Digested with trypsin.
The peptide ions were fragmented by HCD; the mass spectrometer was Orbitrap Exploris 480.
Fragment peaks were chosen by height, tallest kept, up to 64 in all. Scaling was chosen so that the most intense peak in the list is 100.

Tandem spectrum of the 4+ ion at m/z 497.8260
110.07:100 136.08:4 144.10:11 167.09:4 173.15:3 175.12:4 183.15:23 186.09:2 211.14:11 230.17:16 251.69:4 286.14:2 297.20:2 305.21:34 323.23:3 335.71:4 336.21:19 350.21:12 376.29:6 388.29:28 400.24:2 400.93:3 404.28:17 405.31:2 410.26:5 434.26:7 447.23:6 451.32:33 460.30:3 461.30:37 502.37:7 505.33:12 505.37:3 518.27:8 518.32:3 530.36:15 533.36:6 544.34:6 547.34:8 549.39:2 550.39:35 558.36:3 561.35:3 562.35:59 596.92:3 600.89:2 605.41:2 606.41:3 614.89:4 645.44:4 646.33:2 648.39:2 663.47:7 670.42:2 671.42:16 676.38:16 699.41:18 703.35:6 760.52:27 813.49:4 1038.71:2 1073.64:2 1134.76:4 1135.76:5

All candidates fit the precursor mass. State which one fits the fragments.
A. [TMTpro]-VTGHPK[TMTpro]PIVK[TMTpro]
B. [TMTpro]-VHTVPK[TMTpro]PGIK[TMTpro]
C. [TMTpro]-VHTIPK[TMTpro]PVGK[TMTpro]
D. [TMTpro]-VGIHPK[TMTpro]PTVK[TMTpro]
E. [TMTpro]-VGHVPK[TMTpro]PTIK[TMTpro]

Candidate A. b and y ions matched to peaks: 13 for A, 2 for B, 3 for C, 4 for D and 3 for E.

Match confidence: 99%
Ion assignments: y1 451.32 | y2 550.39 | y3 663.47 | y4 760.52 | y5 2+ 596.92 | y6 2+ 645.44 | b1 404.28 | b2 505.33 | b3 562.35 | b4 699.41 | b4 2+ 350.21 | b6 2+ 614.89 | b6 3+ 410.26 | y2-NH3 533.36 | b3-H2O 544.34 | a1 376.29 | a4 671.42 | PI-CO internal 183.15 | PI internal 211.14 | PK[TMTpro]-CO internal 502.37 | PK[TMTpro] internal 530.36 | imm. H 110.07 | intact tag 305.21